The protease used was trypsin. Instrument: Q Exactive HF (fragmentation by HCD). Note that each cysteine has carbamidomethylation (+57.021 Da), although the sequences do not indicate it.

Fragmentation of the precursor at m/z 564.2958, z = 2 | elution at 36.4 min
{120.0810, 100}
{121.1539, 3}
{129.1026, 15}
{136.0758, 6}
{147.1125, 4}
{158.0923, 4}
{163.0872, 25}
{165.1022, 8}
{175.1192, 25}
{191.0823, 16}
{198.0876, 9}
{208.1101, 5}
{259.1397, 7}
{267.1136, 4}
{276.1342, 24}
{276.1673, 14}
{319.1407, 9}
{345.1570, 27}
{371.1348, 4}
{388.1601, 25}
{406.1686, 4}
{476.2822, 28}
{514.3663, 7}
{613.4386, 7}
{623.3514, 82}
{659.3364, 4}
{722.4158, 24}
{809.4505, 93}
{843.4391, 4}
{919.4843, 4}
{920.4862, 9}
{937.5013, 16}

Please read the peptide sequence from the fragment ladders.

Precursor m/z = 564.2958, charge = 2+, neutral mass = 1126.577 Da.

y series, reading in from the C-terminus, initial value water plus a proton (19.018):
y1 175.1192: +156.1014 = R
y2 276.1673: +101.0481 = T
y4 476.2822: +200.1149 = maybe L/I + S, or T + V; order not shown
y5 623.3514: +147.0692 = F
y6 722.4158: +99.0644 = V
y7 809.4505: +87.0347 = S
y8 937.5013: +128.0508 = Q
Remaining mass between the last y ion and MH+: 190.08 = F with the terminal +43.01

The b ladder begins at 1.007 (a proton) and is read from the N-terminus:
b1 191.0823: +190.0750 = F with the terminal +43.01
b2 319.1407: +128.0584 = Q
b3 406.1686: +87.0279 = S

Reading, N- to C-terminus: (+43.01)-FQSVF[200.1149 Da]TR (unresolved stretches are given as masses).

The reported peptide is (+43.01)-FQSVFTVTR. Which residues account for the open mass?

- TV: calculated 200.116, observed 200.1149
Total: 1126.577 Da calculated, 1126.577 Da from the precursor.

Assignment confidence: very likely, 90%
Ion assignments: 120.0810 immonium F; 158.0923 y1-NH3+; 163.0872 a1+; 175.1192 y1+; 191.0823 b1+; 259.1397 y2-NH3+; 276.1673 y2+; 319.1407 b2+; 388.1601 b3-H2O+; 406.1686 b3+; 476.2822 y4+; 623.3514 y5+; 722.4158 y6+; 809.4505 y7+; 919.4843 y8-H2O+; 920.4862 y8-NH3+; 937.5013 y8+